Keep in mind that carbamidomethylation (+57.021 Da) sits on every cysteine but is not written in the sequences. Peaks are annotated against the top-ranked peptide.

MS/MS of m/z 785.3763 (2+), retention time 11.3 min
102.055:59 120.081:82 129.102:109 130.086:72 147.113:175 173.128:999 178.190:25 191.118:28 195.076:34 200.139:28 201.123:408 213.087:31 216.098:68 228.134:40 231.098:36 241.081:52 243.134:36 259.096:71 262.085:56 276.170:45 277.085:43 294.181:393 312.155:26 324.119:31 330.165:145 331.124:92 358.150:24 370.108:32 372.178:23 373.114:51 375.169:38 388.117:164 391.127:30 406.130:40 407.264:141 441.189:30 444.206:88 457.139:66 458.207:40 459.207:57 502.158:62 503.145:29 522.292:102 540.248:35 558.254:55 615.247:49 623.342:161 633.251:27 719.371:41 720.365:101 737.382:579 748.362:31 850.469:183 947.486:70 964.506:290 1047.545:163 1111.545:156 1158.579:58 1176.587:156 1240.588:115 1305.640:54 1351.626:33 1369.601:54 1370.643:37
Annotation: 102.055 Imm-E, 120.081 Imm-F, 129.102 y1-H2O, 130.086 y1-NH3, 147.113 y1, 173.128 a2, 200.139 int. NI-CO, 201.123 b2, 216.098 int. NT, 228.134 int. NI, 243.134 int. LE, 262.085 int. M(ox)N, 276.170 y2-H2O, 277.085 int. EM(ox), 294.181 y2, 312.155 b3-H2O, 330.165 b3, 331.124 int. NTD, 372.178 int. LEE, 373.114 int. EM(ox)N-H2O, 375.169 int. M(ox)NI, 388.117 int. EEM(ox)-H2O, 391.127 int. EM(ox)N, 406.130 int. EEM(ox), 407.264 y3, 444.206 int. INTD, 459.207 b4, 522.292 y4, 623.342 y5, 719.371 y6-H2O, 737.382 y6, 850.469 y7, 947.486 y8-NH3, 964.506 y8, 1047.545 y9-CH4SO, 1111.545 y9, 1176.587 y10-CH4SO, 1240.588 y10, 1351.626 y11-H2O
Match: SLEEM(ox)NINTDIFK (very high)
Modifications: oxidation on M5 | Error: -0.7 ppm | Matched intensity: 84% | Bond coverage: 11 of 12

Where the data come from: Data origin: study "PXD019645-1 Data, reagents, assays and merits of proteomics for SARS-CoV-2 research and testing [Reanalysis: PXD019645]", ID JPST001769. Digest: trypsin. Instrument used: Orbitrap Fusion Lumos.